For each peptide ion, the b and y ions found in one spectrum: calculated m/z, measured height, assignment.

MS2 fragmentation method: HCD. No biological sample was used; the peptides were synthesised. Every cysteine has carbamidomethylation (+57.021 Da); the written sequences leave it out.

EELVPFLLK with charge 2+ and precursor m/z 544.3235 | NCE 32
147.113  4 [y1+]
259.092  21 [b2+]
260.197  9 [y2+]
309.205  7 [y5++]
372.177  9 [b3+]
373.281  11 [y3+]
520.349  4 [y4+]
617.402  100 [y5+]
716.471  13 [y6+]
829.555  10 [y7+]

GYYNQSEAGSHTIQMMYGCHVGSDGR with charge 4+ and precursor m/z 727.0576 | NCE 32
175.119  5 [y1+]
221.092  34 [b2+]
232.140  100 [y2+]
347.167  3 [y3+]
364.178  20 [y7++]
384.155  14 [b3+]
434.199  6 [y4+]
444.193  11 [y8++]
472.704  14 [y9++]
491.221  89 [y5+]
498.198  6 [b4+]
554.235  21 [y10++]
590.289  50 [y6+]
616.936  11 [y16+++]
619.756  16 [y11++]
626.257  6 [b5+]
664.954  8 [y18+++]
685.276  20 [y12++]
688.633  25 [y19+++]
731.647  9 [y20+++]
749.305  15 [y13++]
760.658  32 [y21+++]
803.344  14 [y22+++]
805.847  14 [y14++]
841.358  12 [y23+++]
856.371  20 [y15++]
887.379  14 [y8+]
895.713  5 [y24+++]
924.901  19 [y16++]
944.400  44 [y9+]
968.417  7 [y17++]
996.927  15 [y18++]
1032.446  19 [y19++]
1096.967  9 [y20++]
1107.464  34 [y10+]
1140.483  23 [y21++]
1204.512  4 [y22++]
1238.504  18 [y11+]
1369.545  10 [y12+]
1497.603  11 [y13+]
1610.687  6 [y14+]

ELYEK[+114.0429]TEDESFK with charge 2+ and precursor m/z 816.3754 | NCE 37
147.113  57 [y1+]
243.134  58 [b2+]
294.181  42 [y2+]
381.213  48 [y3+]
510.256  37 [y4+]
535.240  18 [b4+]
625.283  40 [y5+]
754.325  50 [y6+]
855.373  100 [y7+]
1097.511  40 [y8+]
1226.554  20 [y9+]
1389.617  14 [y10+]